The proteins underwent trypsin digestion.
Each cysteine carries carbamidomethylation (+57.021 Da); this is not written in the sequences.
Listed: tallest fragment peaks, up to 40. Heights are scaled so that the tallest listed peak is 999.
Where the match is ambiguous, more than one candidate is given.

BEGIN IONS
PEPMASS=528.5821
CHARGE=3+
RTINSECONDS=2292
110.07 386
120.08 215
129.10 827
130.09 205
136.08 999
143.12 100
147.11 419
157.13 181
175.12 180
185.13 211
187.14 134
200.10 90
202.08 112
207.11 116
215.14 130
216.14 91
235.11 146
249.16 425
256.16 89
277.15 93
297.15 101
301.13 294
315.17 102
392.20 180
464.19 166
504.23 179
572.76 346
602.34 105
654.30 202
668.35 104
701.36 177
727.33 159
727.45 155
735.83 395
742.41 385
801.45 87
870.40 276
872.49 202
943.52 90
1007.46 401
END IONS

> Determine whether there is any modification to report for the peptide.
No modification to report.

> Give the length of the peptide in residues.
Residues: 13.

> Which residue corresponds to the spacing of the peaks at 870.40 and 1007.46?
They sit 137.06 apart, and that matches histidine (H) (residue mass 137.06).

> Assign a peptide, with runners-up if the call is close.
IYYHHSDYIGGMK
Assignment confidence: 99%

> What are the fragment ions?
imm. H (110.07), y1-H2O+ (129.10), y1-NH3+ (130.09), imm. Y (136.08), y1+ (147.11), a2+ (249.16), b2+ (277.15), int. YH (301.13), y4+ (392.20), int. YYH (464.19), y9++ (504.23), y10++ (572.76), y11++ (654.30), y6+ (668.35), y12++ (735.83), y8+ (870.40), y9+ (1007.46)

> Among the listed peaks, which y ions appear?
y1, y4, y6, y8, y9, y10, y11 and y12.